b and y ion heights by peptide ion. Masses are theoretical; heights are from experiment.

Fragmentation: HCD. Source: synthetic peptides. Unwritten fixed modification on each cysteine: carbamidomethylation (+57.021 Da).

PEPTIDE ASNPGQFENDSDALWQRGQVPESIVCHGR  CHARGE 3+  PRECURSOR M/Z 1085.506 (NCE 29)
159.076(5) = b2, 175.119(10) = y1, 232.140(5) = y2, 273.119(9) = b3, 369.199(6) = y3, 527.759(20) = y9++, 529.230(8) = y4, 555.252(15) = b6, 628.298(7) = y5, 702.321(12) = b7,
747.883(14) = y13++, 811.913(21) = y14++, 828.414(13) = y7, 904.952(40) = y15++, 957.457(5) = y8, 961.494(15) = y16++, 997.013(65) = y17++, 1054.510(85) = y9, 1054.526(85) = y18++, 1098.042(45) = y19++,
1153.578(6) = y10, 1155.556(27) = y20++, 1212.577(59) = y21++, 1277.099(64) = y22++, 1350.633(100) = y23++, 1414.662(21) = y24++, 1443.659(35) = b26++, 1491.699(47) = y26++

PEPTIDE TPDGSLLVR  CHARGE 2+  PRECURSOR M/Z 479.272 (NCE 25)
175.119(4) = y1, 199.108(11) = b2, 250.681(1) = y4++, 274.187(2) = y2, 294.197(1) = y5++, 314.135(5) = b3, 322.708(1) = y6++, 371.156(1) = b4, 380.222(1) = y7++, 387.271(4) = y3,
428.748(100) = y8++, 458.188(1) = b5, 500.355(5) = y4, 571.272(1) = b6, 587.388(4) = y5, 644.409(13) = y6, 684.356(1) = b7, 759.436(26) = y7, 783.425(1) = b8, 856.489(4) = y8

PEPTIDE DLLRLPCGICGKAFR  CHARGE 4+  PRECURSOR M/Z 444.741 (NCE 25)
175.119(1) = y1, 229.118(7) = b2, 249.655(1) = b4++, 289.674(1) = y5++, 322.187(1) = y2, 369.689(3) = y6++, 389.192(5) = y10+++, 393.224(1) = y3, 426.231(1) = y7++, 454.742(5) = y8++,
478.920(16) = y12+++, 498.303(2) = b4, 516.615(100) = y13+++, 521.319(1) = y4, 534.758(4) = y9++, 554.309(2) = y14+++, 578.341(2) = y5, 583.284(5) = y10++, 611.388(2) = b5, 639.826(2) = y11++,
738.372(4) = y6, 908.477(1) = y8